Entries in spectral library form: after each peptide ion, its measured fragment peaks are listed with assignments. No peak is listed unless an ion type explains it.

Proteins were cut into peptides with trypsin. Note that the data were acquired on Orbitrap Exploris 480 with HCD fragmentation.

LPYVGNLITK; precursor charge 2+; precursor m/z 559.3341
129.102   0.117 (y1-18)
130.086   0.072 (y1-17)
136.076   0.272 (imm(Y))
147.113   0.149 (y1)
183.149   0.341 (a2)
211.144   0.279 (b2)
230.149   0.062 (y2-18)
233.128   0.669 (int(PY-28))
248.160   0.318 (y2)
261.123   0.482 (int(PY))
271.139   0.046 (int(VGN))
285.155   0.145 (int(GNL))
360.191   0.118 (int(PYV))
361.244   0.116 (y3)
374.207   0.108 (b3)
384.223   0.105 (int(VGNL))
398.239   0.070 (int(GNLI))
474.327   0.050 (y4)
502.792   0.768 (y9^2)
531.256   0.053 (int(PYVGN))
588.371   0.049 (y5)
616.345   0.060 (a6)
627.315   0.074 (b6-17)
644.340   0.199 (b6)
645.393   0.674 (y6)
729.429   0.048 (a7)
740.397   0.042 (b7-17)
744.461   0.958 (y7)
757.424   0.120 (b7)
907.524   1.000 (y8)
1004.576   0.253 (y9)
Confidence in the match: very high, 99%

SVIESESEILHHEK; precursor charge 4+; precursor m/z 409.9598
129.102   0.140 (y1-18)
130.086   0.110 (y1-17)
147.113   0.126 (y1)
159.113   1.000 (a2)
187.107   0.435 (b2)
189.087   0.312 (int(ES-28))
199.071   0.198 (int(ES-18))
215.139   0.250 (int(IE-28))
217.082   0.370 (int(ES))
243.133   0.215 (int(IE))
258.144   0.127 (y2-18)
267.109   0.114 (int(HE))
275.124   0.144 (int(HH))
276.156   0.080 (y2)
300.191   0.173 (b3)
312.155   0.136 (int(IES-18))
330.166   0.145 (int(IES))
332.182   0.091 (y5^2)
388.724   0.156 (y6^2)
413.214   0.386 (y3)
429.233   0.079 (b4)
444.240   0.189 (y7-18^2)
453.244   0.079 (y7^2)
487.757   0.060 (y8-18^2)
496.761   0.286 (y8^2)
550.273   0.374 (y4)
552.276   0.137 (y9-18^2)
604.800   0.053 (y10^2)
660.315   0.054 (y11-18^2)
663.357   0.368 (y5)
776.441   0.212 (y6)
992.516   0.056 (y8)
Confidence in the match: very high, 99%

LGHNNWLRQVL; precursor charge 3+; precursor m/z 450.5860
132.102   0.921 (y1)
159.092   0.662 (imm(W))
167.093   0.129 (int(GH-28))
195.087   0.318 (int(GH))
252.108   0.183 (int(HN))
308.171   0.388 (b3)
398.251   0.152 (int(LRQ))
422.214   0.165 (b4)
487.750   0.290 (b8-17^2)
496.264   0.927 (b8^2)
498.302   0.230 (y4-17)
515.329   0.860 (y4)
519.231   0.127 (b5-17)
536.256   0.277 (b5)
551.779   0.273 (b9-17^2)
560.293   0.992 (b9^2)
611.389   0.135 (y5-17)
628.414   1.000 (y5)
722.339   0.178 (b6)
814.493   0.151 (y6)
Confidence in the match: very high, 99%

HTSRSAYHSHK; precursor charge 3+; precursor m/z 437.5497
129.102   1.000 (y1-18)
130.086   0.702 (y1-17)
147.113   0.581 (y1)
197.103   0.258 (int(HS-28))
225.098   0.352 (int(HS))
239.114   0.226 (b2)
266.161   0.256 (y2-18)
284.172   0.293 (y2)
371.203   0.208 (y3)
402.192   0.215 (b7^2)
431.546   0.946 (parent-18^3)
461.717   0.234 (b8-18^2)
470.722   0.318 (b8^2)
505.234   0.561 (b9-18^2)
514.238   0.566 (b9^2)
578.285   0.278 (y10-18^2)
582.768   0.288 (b10^2)
583.268   0.332 (b10^2 iso1)
587.292   0.635 (y10^2)
775.383   0.261 (a7)
803.380   0.737 (b7)
940.437   0.229 (b8)
1009.456   0.236 (b9-18)
1027.476   0.267 (b9)
Confidence in the match: very high, 99%